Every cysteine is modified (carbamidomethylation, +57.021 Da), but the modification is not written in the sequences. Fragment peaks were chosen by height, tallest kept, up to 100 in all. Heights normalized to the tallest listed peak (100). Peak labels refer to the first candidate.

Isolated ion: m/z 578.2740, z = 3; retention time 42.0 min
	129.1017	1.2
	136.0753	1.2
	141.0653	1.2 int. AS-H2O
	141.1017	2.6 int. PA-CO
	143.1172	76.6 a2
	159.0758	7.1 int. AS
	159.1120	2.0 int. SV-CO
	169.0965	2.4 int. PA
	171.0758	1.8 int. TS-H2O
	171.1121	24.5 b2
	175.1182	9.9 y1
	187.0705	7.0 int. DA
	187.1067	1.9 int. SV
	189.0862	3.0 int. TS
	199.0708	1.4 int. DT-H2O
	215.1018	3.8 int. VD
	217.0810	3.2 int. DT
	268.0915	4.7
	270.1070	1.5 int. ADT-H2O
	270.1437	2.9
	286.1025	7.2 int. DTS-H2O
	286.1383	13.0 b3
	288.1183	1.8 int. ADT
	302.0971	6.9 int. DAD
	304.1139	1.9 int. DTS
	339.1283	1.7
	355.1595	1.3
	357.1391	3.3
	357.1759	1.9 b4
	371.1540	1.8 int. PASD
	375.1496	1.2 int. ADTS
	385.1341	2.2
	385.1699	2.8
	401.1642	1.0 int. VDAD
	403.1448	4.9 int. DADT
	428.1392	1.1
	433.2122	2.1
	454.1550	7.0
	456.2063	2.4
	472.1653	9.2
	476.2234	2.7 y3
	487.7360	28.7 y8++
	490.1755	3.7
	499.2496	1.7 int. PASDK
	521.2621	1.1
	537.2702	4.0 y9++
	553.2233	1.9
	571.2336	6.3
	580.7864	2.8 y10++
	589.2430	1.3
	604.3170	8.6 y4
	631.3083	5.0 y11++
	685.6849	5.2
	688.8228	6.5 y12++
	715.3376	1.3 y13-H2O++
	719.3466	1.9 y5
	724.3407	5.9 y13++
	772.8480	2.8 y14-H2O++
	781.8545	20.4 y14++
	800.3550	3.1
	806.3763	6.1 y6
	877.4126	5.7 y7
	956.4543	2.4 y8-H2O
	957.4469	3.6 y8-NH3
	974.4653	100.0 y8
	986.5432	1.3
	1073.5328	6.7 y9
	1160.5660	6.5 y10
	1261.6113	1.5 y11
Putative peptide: AVDADTSVPASDKWDR 99%
Mods: none; Precursor error: -3.6 ppm; Share of listed intensity explained: 86%; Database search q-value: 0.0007; Organism: Nitrososphaera viennensis

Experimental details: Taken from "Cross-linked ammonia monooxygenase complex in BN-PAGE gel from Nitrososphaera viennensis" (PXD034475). Sample from Nitrososphaera viennensis EN76. The study investigates the subunit composition and structure of the archaeal ammonia monooxygenase (AMO) complex. This dataset holds the in-gel DSSO cross-linking of the AMO band cut from a blue-native PAGE gel of Nitrososphaera viennensis membrane extracts, one sample measured with and without FAIMS at several compensation voltages. Protein cleavage by trypsin. Peptides were fragmented with HCD and the spectra were recorded on Q Exactive HF.